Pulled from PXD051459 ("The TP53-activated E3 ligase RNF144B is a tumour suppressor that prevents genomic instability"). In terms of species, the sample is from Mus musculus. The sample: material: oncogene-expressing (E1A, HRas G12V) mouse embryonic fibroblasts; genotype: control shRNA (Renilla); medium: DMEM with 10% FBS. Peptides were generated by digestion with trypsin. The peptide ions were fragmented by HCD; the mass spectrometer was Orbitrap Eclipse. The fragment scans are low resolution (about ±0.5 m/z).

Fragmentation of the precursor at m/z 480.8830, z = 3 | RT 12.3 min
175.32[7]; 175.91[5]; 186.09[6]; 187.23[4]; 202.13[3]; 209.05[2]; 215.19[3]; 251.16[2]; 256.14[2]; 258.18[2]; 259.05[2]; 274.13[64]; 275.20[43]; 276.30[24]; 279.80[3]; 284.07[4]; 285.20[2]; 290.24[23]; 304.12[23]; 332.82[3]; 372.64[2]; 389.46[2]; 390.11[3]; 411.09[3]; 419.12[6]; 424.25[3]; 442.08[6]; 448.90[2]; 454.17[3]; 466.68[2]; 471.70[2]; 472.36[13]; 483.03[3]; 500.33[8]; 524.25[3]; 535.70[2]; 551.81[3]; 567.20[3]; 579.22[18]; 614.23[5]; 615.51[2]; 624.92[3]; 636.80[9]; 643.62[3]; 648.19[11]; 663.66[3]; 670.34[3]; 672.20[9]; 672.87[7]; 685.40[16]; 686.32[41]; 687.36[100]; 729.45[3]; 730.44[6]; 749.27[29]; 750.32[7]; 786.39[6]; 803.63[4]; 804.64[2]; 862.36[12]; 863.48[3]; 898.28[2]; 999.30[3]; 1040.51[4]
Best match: PADSAHITNDDER, 99%
Bond coverage: 11 of 12
Protein match: Structural maintenance of chromosomes flexible hinge domain-containing protein 1 (Smchd1, Q6P5D8)
Protein positions: 292-304
Precursor neutral mass: 1439.627 Da
Ion assignments: 256.14 a3, 284.07 b3, 290.24 b6²⁺, 304.12 y2, 419.12 y3, 442.08 b5, 454.17 b9²⁺, 500.33 y8²⁺, 535.70 y9²⁺, 579.22 b6 or y10²⁺, 636.80 y11²⁺, 648.19 y5, 672.20 y12²⁺, 749.27 y6, 750.32 y6 M+1, 862.36 y7, 863.48 y7 M+1